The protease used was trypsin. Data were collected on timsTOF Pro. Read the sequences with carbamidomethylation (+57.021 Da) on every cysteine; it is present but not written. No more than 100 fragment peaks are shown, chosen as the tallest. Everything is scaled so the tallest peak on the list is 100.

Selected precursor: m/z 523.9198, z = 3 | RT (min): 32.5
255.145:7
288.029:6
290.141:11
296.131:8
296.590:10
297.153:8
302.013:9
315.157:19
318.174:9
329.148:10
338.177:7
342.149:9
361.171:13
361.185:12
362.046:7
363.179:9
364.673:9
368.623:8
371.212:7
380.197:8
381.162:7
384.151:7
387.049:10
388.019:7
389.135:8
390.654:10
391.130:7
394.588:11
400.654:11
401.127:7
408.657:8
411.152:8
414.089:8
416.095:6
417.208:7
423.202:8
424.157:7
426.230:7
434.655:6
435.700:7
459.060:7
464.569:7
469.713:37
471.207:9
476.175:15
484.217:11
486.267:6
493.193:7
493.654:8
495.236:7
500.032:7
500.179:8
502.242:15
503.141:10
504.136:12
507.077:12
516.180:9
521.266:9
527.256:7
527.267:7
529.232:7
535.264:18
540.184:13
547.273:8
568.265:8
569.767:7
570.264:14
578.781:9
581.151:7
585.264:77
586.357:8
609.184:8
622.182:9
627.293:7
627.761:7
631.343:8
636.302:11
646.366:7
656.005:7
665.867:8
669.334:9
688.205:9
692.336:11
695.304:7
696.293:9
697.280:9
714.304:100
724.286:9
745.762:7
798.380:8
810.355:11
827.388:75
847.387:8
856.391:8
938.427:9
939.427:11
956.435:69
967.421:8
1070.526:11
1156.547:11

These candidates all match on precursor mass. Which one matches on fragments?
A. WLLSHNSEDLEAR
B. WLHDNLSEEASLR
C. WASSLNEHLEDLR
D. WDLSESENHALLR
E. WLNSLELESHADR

The answer is WLNSLELESHADR, option E. For the b and y ions, the match counts are 1 for A, 1 for B, 1 for C, 1 for D and 10 for E.

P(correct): 99%
Assignments:
- 290.141: y2
- 296.131: int. SHA
- 361.185: y3
- 469.713: y8-H2O++
- 484.217: b4-NH3
- 535.264: y9++
- 569.767: y10-H2O++
- 570.264: y10-NH3++
- 578.781: y10++
- 585.264: y5
- 627.293: y11-NH3++
- 692.336: y12++
- 696.293: y6-H2O
- 697.280: y6-NH3
- 714.304: y6
- 810.355: y7-NH3
- 827.388: y7
- 938.427: y8-H2O
- 939.427: y8-NH3
- 956.435: y8
- 1156.547: y10